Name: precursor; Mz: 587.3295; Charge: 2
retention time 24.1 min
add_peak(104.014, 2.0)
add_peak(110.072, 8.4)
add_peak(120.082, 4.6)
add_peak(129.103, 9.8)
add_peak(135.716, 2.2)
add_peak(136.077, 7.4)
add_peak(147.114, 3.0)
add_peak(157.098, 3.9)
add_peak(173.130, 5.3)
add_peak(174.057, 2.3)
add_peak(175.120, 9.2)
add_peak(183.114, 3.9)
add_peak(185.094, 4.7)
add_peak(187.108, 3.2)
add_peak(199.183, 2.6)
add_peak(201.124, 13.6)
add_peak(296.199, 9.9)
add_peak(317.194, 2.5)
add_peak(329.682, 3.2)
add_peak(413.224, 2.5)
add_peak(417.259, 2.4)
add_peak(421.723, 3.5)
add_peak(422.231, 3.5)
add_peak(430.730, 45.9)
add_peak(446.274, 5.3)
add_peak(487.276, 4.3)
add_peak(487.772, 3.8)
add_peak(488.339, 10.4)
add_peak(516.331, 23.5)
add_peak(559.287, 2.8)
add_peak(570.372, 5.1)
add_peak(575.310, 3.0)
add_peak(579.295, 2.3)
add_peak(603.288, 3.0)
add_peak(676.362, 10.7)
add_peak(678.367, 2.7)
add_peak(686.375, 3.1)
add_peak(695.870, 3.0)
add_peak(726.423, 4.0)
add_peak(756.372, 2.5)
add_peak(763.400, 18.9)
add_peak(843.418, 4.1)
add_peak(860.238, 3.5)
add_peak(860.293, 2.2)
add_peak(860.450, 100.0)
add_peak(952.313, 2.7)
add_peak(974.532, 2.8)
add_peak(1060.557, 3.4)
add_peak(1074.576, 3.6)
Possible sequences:
1. LSIPSTETGIR - 0.99
Modified residues: none
Chemical formula: C50H88N14O18
Monoisotopic mass: 1172.6401 Da
Precursor error: +3.7 ppm
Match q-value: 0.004
From protein: DNA integrity scanning protein DisA (disA, A0A1M6MKQ6)
Protein positions: 91-101
Order taken from the database: T8-I10
Peak annotations: int(PS-CO) (157.10); a2 (173.13); y1 (175.12); b2-H2O (183.11); int(PS) (185.09); b2 (201.12); b3-H2O (296.20); y6-H2O++ (329.68); y8-H2O++ (421.72); y8++ (430.73); y4 (446.27); y9++ (487.28); y5 (575.31); y6 (676.36); y7 (763.40); y8-NH3 (843.42); y8 (860.45); y10 (1060.56)

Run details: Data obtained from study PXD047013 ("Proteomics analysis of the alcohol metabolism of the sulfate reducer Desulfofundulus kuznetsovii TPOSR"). The sample was sourced from Desulfofundulus sp. TPOSR. The sample: strain: TPOSR (DSM 110707); genome: GCF_011393055.1; material: cells; treatment: lactate (20 mM) as electron donor; time: mid-exponential phase. Peptides were produced with trypsin as the protease. Recorded with HCD fragmentation (instrument: Orbitrap Exploris 480).